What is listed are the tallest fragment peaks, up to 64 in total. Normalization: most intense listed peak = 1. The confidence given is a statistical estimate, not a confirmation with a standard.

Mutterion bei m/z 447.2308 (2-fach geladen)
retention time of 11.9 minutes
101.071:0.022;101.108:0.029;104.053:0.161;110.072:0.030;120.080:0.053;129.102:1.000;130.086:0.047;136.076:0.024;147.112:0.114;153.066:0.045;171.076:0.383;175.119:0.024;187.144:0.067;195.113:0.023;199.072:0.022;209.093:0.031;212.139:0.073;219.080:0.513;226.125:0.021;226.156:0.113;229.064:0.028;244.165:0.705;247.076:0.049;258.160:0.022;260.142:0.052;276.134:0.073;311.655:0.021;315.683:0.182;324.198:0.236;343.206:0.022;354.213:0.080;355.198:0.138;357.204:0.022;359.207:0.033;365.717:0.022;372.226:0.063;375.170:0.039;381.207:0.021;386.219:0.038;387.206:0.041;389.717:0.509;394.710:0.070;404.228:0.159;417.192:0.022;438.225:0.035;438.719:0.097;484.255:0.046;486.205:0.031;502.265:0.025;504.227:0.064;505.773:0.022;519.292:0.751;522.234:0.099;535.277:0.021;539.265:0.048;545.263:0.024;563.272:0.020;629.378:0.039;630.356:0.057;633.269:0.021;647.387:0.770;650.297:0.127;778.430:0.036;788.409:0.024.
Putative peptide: DMKFQPK
Estimated confidence: high
Modifications: none
Theoretical neutral mass: 892.4477 Da
Error: -0.7 ppm
Intensity explained: 83%
Cleavages seen: 6 of 6
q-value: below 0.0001
Protein match: Glycoside hydrolase family 31 (Amuc_1008, B2UQU9)
Organism: Akkermansia muciniphila
Observed mass: 892.447 Da
Residues the ladder does not order: none
Peak assignments:
129.102 → y1-H2O
647.387 → y5
519.292 → y4
244.165 → y2
219.080 → a2
389.717 → y6++
324.198 → y5++
315.683 → y5-NH3++
104.053 → M immonium
404.228 → KFQ internal
355.198 → y3-NH3
650.297 → b5
147.112 → y1
226.156 → y2-H2O
522.234 → b4
438.719 → prec-NH3++
354.213 → y3-H2O
276.134 → FQ internal
504.227 → b4-H2O
372.226 → y3
630.356 → y5-NH3
120.080 → F immonium
260.142 → MK internal
247.076 → b2
130.086 → y1-NH3
375.170 → b3
778.430 → y6
438.225 → prec-H2O++
101.108 → K immonium
229.064 → b2-H2O
502.265 → y4-NH3
101.071 → Q immonium
633.269 → b5-NH3
381.207 → y6-NH3++

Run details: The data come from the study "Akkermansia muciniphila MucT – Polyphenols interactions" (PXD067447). The origin of the sample is Akkermansia muciniphila ATCC BAA-835. Sample conditions: strain: MucT (ATCC BAA-835); material: cells; medium: basal medium; treatment: vehicle control; time: 21 h. The peptides come from proteins digested with trypsin. MS instrument: Orbitrap Exploris 480 | fragmentation: HCD.